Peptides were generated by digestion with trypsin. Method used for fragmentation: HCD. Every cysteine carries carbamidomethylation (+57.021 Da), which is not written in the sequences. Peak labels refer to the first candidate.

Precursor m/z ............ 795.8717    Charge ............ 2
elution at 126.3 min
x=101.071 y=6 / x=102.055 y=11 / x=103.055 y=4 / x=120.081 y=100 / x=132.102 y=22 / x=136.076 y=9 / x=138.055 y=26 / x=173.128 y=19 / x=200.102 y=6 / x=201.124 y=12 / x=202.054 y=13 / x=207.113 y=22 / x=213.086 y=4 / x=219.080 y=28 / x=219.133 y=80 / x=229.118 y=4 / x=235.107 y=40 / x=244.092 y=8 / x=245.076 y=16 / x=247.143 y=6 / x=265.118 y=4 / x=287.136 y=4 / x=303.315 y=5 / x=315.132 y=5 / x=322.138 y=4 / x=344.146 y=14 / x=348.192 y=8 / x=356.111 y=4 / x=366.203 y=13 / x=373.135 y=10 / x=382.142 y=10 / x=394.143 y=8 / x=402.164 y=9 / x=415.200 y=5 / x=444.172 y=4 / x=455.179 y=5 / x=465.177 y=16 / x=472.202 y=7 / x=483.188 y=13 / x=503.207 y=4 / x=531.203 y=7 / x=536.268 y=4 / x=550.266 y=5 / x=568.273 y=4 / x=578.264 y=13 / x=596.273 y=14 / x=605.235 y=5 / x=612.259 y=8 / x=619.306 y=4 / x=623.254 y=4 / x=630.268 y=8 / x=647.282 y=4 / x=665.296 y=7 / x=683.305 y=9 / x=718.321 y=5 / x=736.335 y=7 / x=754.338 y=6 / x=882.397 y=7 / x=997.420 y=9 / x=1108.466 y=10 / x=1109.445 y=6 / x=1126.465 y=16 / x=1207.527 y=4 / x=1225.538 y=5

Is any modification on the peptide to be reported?
Yes, it has oxidation on M2.

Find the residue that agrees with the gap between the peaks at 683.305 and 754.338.
The spacing comes out at 71.033. That corresponds to alanine (A), residue mass 71.037.

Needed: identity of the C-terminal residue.
Leucine or isoleucine [L/I].

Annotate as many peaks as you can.
ion	m/z
imm. F	120.081
y2+	219.133
internal-FS	235.107
b2+	219.080
internal-FS-CO	207.113
y1+	132.102
internal-DE	245.076
b4-H2O+	465.177
b10+	1126.465
internal-DEV	344.146
b5+	596.273
b5-H2O+	578.264
b4+	483.188
y3+	366.203
y2-H2O+	201.124
imm. E	102.055
b3+	382.142
internal-QDE	373.135
b10-H2O+	1108.466
imm. Y	136.076
internal-SAQD	402.164
b9+	997.420
b6+	683.305
y3-H2O+	348.192
internal-QD	244.092
b8+	882.397
b7-H2O+	736.335
internal-QDEV	472.202
b6-H2O+	665.296
b10-NH3+	1109.445
internal-VF	247.143
b7+	754.338
internal-AQ	200.102
imm. Q	101.071
b11+	1225.538
internal-YT	265.118
internal-SAQ	287.136
internal-EV	229.118
b6-CH4SO+	619.306
b11-H2O+	1207.527
internal-AQDE	444.172

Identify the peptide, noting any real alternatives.
AM[Oxidation]YTLSAQDEVFSL
Match confidence: high

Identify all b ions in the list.
b2, b3, b4, b5, b6, b7, b8, b9, b10 and b11.

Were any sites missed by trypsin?
There are none.